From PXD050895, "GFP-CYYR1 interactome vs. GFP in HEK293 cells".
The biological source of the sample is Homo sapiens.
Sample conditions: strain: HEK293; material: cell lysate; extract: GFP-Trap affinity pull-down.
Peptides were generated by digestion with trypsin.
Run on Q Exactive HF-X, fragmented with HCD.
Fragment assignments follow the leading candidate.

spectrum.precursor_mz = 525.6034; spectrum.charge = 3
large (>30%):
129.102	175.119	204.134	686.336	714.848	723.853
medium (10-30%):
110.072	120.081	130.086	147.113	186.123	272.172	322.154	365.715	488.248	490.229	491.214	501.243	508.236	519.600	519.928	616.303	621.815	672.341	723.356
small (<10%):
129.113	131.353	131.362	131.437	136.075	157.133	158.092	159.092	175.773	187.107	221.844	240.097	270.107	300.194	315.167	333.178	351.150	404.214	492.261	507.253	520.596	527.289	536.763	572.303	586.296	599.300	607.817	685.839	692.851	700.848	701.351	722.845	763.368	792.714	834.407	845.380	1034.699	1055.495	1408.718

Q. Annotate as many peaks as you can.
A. {"y_1 +K": 147.113, "y_2 +G": 204.134, "y_3 +E": 333.178, "y_4 +A": 404.214, "y_7 2+ +RAV": 365.715, "b_7": 845.380, "b_8 2+ +R": 501.243, "b_9 2+ +A": 536.763, "b_10 2+ +V": 586.296, "b_11 2+ +A": 621.815, "b_12 2+ +E": 686.336, "b_13 2+ +G": 714.848, "y_1-H2O": 129.102, "y_1-NH3": 130.086, "y_2-H2O": 186.123, "y_2-NH3": 187.107, "y_3-H2O": 315.167, "y_13-NH3 2+": 722.845, "b_9-NH3": 1055.495, "a_2": 157.133, "precursor-H2O 3+": 519.600, "precursor-NH3 3+": 519.928, "immonium R": 129.113}

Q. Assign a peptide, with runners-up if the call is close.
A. {"LAREEMDRAVAEGK": 0.99}

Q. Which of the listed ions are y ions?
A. y1, y2, y3, y4 and y7.

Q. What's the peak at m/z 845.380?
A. m/z: 845.380 | Ion: b_7 | Description: the first 7 residues (LAREEMD), charge 1+

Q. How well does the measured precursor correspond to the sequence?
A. The theoretical m/z is 525.6034, which gives an error of +0.1 ppm.